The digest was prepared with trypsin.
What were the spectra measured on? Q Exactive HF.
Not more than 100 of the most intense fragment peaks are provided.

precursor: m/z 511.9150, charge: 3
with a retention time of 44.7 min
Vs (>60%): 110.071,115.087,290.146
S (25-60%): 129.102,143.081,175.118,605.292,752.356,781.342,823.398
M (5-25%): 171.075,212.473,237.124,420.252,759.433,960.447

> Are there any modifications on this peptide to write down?
The answer is no.

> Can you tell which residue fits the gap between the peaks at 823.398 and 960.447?
gap=137.049; residue=histidine (H); residue mass=137.059

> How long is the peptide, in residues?
Length: 15 residues.

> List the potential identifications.
AATSTAAHAFSLDDR, almost certain, 99%

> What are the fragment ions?
imm(H) = 110.071 | a2 = 115.087 | b2 = 143.081 | y1 = 175.118 | y2 = 290.146 | y5 = 605.292 | y6 = 752.356 | y7 = 823.398 | y8 = 960.447

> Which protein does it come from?
Amidohydrolase (DC432_14890, A0A2T7VZK8, Microbacterium testaceum), residues 336 to 350.

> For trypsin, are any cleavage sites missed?
None present.